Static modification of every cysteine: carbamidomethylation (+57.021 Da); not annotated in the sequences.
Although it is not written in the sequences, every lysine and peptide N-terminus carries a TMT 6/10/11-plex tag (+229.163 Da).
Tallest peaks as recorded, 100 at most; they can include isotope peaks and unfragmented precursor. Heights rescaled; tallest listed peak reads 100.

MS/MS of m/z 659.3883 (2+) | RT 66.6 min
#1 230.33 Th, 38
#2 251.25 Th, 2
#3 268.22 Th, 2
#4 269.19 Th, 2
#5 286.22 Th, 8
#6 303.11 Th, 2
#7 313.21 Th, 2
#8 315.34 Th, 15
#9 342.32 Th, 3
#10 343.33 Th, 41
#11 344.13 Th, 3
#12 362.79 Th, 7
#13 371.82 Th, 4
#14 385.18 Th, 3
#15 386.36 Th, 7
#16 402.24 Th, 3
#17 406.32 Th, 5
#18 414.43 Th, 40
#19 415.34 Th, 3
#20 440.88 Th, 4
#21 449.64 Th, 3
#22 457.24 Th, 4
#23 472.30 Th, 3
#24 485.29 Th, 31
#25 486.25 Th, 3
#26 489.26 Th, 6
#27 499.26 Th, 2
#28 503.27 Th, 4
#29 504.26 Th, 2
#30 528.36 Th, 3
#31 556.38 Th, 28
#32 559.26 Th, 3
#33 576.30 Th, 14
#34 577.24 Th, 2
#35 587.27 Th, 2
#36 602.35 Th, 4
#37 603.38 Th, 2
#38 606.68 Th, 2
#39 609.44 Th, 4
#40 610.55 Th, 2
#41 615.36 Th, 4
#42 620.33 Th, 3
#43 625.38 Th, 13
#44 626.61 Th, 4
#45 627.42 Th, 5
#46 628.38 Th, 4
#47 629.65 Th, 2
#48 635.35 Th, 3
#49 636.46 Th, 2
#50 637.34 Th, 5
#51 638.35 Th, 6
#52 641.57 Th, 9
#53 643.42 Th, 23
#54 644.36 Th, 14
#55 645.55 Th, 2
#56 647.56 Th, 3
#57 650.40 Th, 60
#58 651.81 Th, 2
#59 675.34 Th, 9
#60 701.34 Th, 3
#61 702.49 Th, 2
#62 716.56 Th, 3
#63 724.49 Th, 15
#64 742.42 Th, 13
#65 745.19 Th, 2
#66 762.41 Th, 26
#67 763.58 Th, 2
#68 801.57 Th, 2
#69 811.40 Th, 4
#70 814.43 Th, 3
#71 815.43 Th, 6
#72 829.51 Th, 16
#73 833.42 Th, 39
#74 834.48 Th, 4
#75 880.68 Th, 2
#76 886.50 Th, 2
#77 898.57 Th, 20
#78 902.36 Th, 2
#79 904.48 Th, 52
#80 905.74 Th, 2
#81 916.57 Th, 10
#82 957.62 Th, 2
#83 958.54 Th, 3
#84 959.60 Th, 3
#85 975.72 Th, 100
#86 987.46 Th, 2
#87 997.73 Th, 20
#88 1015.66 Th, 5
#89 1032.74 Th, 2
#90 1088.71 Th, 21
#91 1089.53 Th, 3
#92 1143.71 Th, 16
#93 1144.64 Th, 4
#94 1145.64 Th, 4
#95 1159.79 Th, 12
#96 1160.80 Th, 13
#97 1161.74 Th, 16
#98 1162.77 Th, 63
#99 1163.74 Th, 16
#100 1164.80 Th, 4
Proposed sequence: LAAASVSSVQR
Probability: 99%
PTMs: only the fixed ones
Formula: C53[13C]4H101N16[15N]O18
Calculated monoisotopic mass: 1316.7615 Da
Precursor error: +0.4 ppm
Cleavages seen: 10 of 10
Protein match: Linear gramicidin synthase subunit C (PAPYR_2616, A0ABQ8UQN4)
Precursor neutral mass: 1316.762 Da
Stretches of unproven order: none
Marked peaks:
ion	m/z
y2-NH3	286.22
y2	303.11
a1	315.34
b1	343.33
a2	386.36
y3	402.24
b2	414.43
b2 M+1	415.34
y4-NH3	472.30
b3	485.29
b3 M+1	486.25
y4	489.26
a4	528.36
b4	556.38
y5-NH3	559.26
y5	576.30
y5 M+1	577.24
b5-H2O	625.38
b5	643.42
prec-H2O 2+	650.40
y6	675.34
b6-H2O	724.49
b6	742.42
y7	762.41
y7 M+1	763.58
b7-H2O	811.40
y8-H2O	815.43
b7	829.51
y8	833.42
y8 M+1	834.48
y9-H2O	886.50
b8-H2O	898.57
y9	904.48
b8	916.57
y10-NH3	958.54
y10	975.72
b9-H2O	997.73
b9	1015.66
b10	1143.71
b10 M+1	1144.64

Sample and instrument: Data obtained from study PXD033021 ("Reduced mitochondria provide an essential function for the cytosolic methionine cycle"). Taxon: Paratrimastix pyriformis. Sample conditions: material: cells; tmt channels: differential centrifugation subcellular fractions (LOPIT). Cleaved with trypsin. Mass spectrometer: Orbitrap Fusion. Fragmentation method: CID. Fragment tolerance: 0.5 m/z.